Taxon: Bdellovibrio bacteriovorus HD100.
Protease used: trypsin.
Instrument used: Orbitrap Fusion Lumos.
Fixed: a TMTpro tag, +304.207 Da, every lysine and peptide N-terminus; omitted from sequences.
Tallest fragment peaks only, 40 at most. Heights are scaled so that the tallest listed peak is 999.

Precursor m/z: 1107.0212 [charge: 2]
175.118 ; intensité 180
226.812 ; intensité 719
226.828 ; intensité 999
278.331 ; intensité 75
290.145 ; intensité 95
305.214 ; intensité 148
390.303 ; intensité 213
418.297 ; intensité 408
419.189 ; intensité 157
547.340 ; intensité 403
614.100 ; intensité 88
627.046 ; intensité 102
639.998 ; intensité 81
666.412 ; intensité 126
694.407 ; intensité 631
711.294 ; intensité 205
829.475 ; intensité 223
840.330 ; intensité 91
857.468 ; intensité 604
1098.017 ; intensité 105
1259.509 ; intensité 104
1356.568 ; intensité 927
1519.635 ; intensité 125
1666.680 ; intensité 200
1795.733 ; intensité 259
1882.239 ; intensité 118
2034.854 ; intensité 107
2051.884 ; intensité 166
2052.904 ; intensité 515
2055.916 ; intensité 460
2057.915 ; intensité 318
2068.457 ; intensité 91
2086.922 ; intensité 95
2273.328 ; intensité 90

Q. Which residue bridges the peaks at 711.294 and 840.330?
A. Peak-to-peak difference 129.036; matches glutamate (E), residue mass 129.043.

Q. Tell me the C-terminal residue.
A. It is arginine (R).

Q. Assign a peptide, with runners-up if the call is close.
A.
* IEFYPGNFTEYEEDR | confident, 99%

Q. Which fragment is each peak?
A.
1356.568 y11
694.407 b3
857.468 b4
418.297 b1
547.340 b2
1795.733 y14
829.475 a4
390.303 a1
711.294 y5
1666.680 y13
175.118 y1
419.189 y3
305.214 cleaved tag
666.412 a3
1519.635 y12
1098.017 precursor-H2O++
1259.509 y10
290.145 y2
840.330 y6

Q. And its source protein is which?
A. Energy-dependent translational throttle protein EttA (ettA, Q6MNC7), residues 524 to 538.

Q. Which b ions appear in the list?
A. b1, b2, b3 and b4.